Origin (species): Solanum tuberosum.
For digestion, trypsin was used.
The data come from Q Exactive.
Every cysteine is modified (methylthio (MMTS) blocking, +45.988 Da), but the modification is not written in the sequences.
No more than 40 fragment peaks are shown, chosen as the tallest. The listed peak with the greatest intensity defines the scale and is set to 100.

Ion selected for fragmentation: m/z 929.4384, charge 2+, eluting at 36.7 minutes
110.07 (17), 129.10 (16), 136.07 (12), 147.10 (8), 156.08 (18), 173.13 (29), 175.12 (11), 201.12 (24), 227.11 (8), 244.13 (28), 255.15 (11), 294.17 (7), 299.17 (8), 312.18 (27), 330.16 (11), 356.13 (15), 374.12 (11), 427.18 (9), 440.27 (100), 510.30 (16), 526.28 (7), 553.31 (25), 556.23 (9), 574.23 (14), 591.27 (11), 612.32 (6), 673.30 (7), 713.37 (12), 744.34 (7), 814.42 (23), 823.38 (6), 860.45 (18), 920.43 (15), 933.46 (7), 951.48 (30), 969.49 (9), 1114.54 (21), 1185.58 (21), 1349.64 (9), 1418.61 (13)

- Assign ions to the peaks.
  110.07 (imm. H), 129.10 (y1-H2O), 136.07 (imm. Y), 173.13 (a2), 201.12 (b2), 294.17 (HR internal), 330.16 (b3), 374.12 (EED internal), 440.27 (y3), 556.23 (b5-H2O), 574.23 (b5), 612.32 (y5), 673.30 (b6), 713.37 (y6), 744.34 (b7), 814.42 (y7), 920.43 (p-H2O²⁺), 933.46 (y8-H2O), 951.48 (y8), 1114.54 (y9), 1185.58 (y10), 1418.61 (b13)

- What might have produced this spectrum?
  * SLEEDVAYHTTGDHRK [very strong, 99%]

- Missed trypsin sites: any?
  Yes: after R15 (1 in all).

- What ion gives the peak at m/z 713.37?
  The peak at m/z 713.37 is the ion y6, which here means the last 6 residues (TGDHRK), charge 1+.